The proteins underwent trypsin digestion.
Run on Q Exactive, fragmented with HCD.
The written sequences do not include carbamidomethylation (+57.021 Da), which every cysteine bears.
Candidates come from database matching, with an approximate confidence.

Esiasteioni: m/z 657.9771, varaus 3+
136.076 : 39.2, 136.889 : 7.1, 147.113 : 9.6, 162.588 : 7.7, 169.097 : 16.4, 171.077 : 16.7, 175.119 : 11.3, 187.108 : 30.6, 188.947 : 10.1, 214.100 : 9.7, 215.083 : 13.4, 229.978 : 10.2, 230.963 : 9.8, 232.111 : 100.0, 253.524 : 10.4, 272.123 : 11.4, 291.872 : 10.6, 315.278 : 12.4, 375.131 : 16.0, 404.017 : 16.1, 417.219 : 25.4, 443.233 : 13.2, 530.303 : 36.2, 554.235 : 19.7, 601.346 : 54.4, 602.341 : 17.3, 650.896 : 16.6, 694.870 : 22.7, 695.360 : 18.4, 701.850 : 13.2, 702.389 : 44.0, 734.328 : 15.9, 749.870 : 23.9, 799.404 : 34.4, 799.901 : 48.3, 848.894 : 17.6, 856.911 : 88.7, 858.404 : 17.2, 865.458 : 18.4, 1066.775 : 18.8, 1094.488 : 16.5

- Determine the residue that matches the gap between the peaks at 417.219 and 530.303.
  The step is 113.084; leucine or isoleucine (L/I) has residue mass 113.084 and matches it.

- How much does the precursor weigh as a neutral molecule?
  1970.909 Da, obtained as 3 × (m/z − 1.00728).

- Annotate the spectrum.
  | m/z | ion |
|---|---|
| 136.076 | immonium Y |
| 175.119 | y1 |
| 232.111 | a2 |
| 375.131 | b3 |
| 417.219 | y4 |
| 530.303 | y5 |
| 554.235 | b9²⁺ |
| 601.346 | y6 |
| 702.389 | y7 |
| 749.870 | y13²⁺ |
| 799.404 | y14²⁺ |
| 799.901 | y14²⁺ 13C |
| 856.911 | y15²⁺ |
| 865.458 | y8 |

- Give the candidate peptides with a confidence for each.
  CVDVRPGYCYTALANGR (confidence 99%)

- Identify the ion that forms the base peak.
  The peak at m/z 232.111 is the ion a2, which here means the first 2 residues (CV), charge 1+, minus CO.